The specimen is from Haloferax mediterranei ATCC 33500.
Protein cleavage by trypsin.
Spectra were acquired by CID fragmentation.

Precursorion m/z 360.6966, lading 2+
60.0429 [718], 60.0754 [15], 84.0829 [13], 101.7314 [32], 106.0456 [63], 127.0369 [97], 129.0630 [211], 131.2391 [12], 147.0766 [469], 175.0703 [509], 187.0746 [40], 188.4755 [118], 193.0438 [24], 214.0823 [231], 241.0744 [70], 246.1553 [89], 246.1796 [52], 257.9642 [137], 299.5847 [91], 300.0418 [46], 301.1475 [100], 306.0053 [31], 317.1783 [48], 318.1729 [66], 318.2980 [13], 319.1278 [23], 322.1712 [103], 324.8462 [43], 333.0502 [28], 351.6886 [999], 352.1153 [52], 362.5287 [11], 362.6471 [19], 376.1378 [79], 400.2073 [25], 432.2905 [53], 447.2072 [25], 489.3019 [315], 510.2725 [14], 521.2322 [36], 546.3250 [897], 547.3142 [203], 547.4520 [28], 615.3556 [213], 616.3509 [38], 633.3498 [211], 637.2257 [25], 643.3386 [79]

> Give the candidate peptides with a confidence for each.
SSGGSVVK
Confidence: 85%
Other contenders: nothing close

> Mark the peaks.
60.04: a(1), 147.08: a(2), 175.07: b(2), 214.08: b(3)-H2O, 246.18: y(2), 301.15: internal-GGSV, 317.18: y(7)++, 351.69: parent-H2O++, 376.14: b(5), 489.30: y(5), 546.33: y(6), 615.36: y(7)-H2O, 633.35: y(7)

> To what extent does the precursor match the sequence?
That is an error of -3.8 ppm, since the calculated m/z is 360.6980.